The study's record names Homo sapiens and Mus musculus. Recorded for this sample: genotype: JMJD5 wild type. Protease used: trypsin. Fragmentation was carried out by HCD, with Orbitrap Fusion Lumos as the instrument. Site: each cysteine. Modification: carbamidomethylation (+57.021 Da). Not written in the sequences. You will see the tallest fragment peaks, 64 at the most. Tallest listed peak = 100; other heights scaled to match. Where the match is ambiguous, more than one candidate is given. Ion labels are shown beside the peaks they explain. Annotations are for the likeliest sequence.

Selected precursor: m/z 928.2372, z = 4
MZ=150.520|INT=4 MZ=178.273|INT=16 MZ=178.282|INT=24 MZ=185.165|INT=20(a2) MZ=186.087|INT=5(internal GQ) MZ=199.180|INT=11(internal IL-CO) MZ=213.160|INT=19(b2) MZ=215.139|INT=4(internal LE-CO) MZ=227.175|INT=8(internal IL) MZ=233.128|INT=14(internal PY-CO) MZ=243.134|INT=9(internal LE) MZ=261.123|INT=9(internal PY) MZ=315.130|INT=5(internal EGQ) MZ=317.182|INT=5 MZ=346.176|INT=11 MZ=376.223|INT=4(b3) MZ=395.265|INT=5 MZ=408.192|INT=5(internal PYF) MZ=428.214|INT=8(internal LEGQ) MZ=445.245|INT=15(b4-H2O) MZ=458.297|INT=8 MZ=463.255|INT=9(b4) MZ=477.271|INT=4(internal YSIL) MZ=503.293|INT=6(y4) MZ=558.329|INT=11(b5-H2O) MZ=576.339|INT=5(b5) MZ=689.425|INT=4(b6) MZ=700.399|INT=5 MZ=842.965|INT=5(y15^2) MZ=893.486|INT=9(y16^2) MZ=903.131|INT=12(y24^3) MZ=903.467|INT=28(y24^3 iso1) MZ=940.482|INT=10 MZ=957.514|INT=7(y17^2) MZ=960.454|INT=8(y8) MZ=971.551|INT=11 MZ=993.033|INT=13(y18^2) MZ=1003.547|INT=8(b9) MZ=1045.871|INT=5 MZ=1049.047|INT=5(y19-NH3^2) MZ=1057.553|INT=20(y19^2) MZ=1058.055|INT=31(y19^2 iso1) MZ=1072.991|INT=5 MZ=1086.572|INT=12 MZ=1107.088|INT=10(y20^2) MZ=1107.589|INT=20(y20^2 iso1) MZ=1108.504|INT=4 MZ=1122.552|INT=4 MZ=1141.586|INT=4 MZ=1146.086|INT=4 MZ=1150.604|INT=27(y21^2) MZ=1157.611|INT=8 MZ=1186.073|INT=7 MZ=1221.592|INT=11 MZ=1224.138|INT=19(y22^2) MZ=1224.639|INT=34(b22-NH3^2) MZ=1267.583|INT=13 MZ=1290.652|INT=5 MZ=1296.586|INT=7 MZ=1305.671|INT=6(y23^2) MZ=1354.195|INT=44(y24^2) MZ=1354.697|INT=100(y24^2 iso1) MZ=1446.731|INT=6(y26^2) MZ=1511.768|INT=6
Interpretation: LVYSILEGQPYFSVEAQTGIIRTALPNMDREAK (99%)
Precursor mass error: +0.3 ppm
Matched intensity: 75%
Bond coverage: 18 of 32
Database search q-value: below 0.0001
Order not shown by the fragments: L1-V2, G8-Q9, G19-L25, P26-D29, R30-K33